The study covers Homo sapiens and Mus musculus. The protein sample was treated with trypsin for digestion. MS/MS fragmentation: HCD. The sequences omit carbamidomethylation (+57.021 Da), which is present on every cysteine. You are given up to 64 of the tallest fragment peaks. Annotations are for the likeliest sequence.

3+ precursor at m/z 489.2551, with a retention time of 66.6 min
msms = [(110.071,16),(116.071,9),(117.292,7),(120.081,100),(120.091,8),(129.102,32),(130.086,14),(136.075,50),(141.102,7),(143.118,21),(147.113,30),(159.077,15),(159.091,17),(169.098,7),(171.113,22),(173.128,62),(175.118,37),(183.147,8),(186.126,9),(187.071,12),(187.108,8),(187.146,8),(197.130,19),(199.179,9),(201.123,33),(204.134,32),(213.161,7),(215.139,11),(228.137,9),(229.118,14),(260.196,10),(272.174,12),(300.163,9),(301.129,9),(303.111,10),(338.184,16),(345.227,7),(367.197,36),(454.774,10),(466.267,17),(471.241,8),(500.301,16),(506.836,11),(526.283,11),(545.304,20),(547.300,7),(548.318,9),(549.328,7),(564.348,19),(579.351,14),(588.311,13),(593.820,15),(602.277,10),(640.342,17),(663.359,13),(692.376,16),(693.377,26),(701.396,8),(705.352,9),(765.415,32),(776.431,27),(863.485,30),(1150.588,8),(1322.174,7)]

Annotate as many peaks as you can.
147.113 is y1; 204.134 is y2; 367.197 is y3; 466.267 is y4; 579.351 is y5; 765.415 is y7; 471.241 is b4; 602.277 is b5; 129.102 is y1-H2O; 130.086 is y1-NH3; 186.126 is y2-H2O; 187.108 is y2-NH3; 272.174 is a2; 303.111 is internal-NGM; 136.075 is imm Y; 159.091 is imm W

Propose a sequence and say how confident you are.
IWNGMVGELVYGK
Reliability: confident
Next best: n/a

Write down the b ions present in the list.
b4 and b5.